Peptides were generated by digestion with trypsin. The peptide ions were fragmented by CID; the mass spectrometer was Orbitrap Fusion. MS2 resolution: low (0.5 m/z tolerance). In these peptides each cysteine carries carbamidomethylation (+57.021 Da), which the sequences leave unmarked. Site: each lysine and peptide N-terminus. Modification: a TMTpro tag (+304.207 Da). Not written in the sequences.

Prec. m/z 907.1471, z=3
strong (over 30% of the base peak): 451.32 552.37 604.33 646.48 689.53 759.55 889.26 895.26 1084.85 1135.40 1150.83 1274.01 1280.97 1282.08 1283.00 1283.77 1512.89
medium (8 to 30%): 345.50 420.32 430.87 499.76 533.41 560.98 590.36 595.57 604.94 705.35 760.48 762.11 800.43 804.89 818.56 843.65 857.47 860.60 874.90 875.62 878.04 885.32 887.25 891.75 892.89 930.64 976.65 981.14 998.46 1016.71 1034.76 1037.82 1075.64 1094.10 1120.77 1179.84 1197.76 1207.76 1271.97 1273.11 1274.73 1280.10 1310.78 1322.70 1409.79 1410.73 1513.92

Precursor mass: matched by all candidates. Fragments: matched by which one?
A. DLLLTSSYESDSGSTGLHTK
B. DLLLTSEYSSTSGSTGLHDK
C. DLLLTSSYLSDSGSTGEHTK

C

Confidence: 0.99
Fragment ions: y3++ = 345.50; b1+ = 420.32; y1+ = 451.32; b2+ = 533.41; y2+ = 552.37; y8++ = 560.98; y9++ = 604.33; b3+ = 646.48; y3+ = 689.53; y11++ = 705.35; b4+ = 759.55; b4+ M+1 = 760.48; y12++ = 762.11; b12++ or y4-H2O+ = 800.43; y4+ = 818.56; y13++ = 843.65; b5+ = 860.60; y5+ = 875.62; y14-H2O++ = 878.04; y14++ = 887.25; y15++ = 930.64; y6+ = 976.65; y16++ = 981.14; b7+ = 1034.76; y17++ = 1037.82; b18-H2O++ = 1075.64; b18++ = 1084.85; y18++ = 1094.10; y8+ = 1120.77; b19++ = 1135.40; y19++ = 1150.83; b8+ = 1197.76; y9+ = 1207.76; b9+ = 1310.78; y10+ = 1322.70; y11+ = 1409.79; y11+ M+1 = 1410.73; b11+ = 1512.89; b11+ M+1 = 1513.92